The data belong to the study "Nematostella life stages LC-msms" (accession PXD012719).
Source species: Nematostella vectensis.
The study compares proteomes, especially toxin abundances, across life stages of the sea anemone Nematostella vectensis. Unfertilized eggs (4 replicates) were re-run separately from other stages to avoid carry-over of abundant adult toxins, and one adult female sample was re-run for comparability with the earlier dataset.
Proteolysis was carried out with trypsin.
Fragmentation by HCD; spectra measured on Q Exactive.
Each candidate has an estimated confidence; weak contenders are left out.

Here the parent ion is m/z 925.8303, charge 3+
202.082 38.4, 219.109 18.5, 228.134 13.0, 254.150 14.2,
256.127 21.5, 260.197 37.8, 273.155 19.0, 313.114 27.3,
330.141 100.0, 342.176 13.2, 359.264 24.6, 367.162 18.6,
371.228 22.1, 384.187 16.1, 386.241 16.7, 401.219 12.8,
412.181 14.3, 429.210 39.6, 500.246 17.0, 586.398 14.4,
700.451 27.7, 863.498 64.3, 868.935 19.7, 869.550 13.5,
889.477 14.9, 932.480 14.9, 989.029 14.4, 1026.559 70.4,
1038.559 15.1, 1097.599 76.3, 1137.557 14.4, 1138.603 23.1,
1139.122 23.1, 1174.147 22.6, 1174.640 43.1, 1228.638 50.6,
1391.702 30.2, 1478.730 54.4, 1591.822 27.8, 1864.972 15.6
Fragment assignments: 260.197 y2 +LK; 359.264 y3 +V; 586.398 y5 +NL; 863.498 y7 +YN; 1026.559 y8 +Y; 1097.599 y9 +A; 1228.638 y10 +M; 1391.702 y11 +Y; 1478.730 y12 +S; 1591.822 y13 +L; 932.480 y15²⁺ +SK(cam); 989.029 y16²⁺ +I; 1038.559 y17²⁺ +V; 1174.147 y20²⁺ +ASL; 202.082 b2 +SN; 330.141 b3 +Q; 429.210 b4 +V; 500.246 b5 +A; 313.114 b3-NH3; 412.181 b4-NH3; 228.134 QV internal; 273.155 SK(cam) internal; 342.176 NQV internal; 371.228 VASL internal; 386.241 ISK(cam) internal; 1174.640 y20²⁺ isotope
What it could be:
1. SNQVASLVISK(cam)LSYMAYYNNLVLK [75%]